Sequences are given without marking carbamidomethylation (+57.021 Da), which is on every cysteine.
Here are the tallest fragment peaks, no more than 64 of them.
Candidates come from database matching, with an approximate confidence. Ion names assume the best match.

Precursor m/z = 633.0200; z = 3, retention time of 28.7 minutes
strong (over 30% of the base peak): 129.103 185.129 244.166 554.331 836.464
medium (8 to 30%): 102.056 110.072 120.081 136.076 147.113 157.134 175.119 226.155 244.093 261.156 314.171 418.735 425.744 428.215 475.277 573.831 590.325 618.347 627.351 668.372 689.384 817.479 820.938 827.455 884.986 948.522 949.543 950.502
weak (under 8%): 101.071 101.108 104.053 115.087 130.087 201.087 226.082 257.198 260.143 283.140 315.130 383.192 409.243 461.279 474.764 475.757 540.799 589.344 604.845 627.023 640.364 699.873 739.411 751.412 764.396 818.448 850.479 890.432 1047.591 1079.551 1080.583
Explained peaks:
b2²⁺: 129.103
y2: 244.166
y15²⁺: 820.938
imm H: 110.072
y7: 689.384
prec-NH3³⁺: 627.351
b15²⁺: 827.455
y16²⁺: 884.986
b7²⁺: 425.744
y16³⁺: 590.325
imm E: 102.056
y1: 147.113
b8²⁺: 475.277
y8: 817.479
int DVV: 314.171
b8: 949.543
y2-H2O: 226.155
y9: 948.522
y11²⁺: 573.831
y6: 618.347
b9: 1080.583
b6: 751.412
y13²⁺: 699.873
y14²⁺: 764.396
b9²⁺: 540.799
b2: 257.198
y1-NH3: 130.087
y8²⁺: 409.243
b10²⁺: 604.845
imm M: 104.053
y10: 1047.591
prec-H2O³⁺: 627.023
b15-H2O²⁺: 818.448
y9²⁺: 474.764
b11²⁺: 640.364
int MK: 260.143
b7: 850.479
a1: 101.108
Best hit: KKIEHDVVMKASSSLPK
Chance of being right: 0.90
Runners-up: none in contention
Mods: none
Molecular formula: C83H145N23O25S
Theoretical neutral mass: 1896.0503 Da
Explained intensity: 59%
Cleavages seen: 12 of 16
From protein: Leydig cell tumor 10 kDa protein homolog (C19orf53, Q9UNZ5)

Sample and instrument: This one is from Homo sapiens. Sample details: strain: K562; material: cytoplasmic fraction; extract: total protein; method: nanoLC-MS/MS Q Exactive Plus, data-dependent; fraction: unfractionated. enzyme=trypsin. Peptides were fragmented with HCD.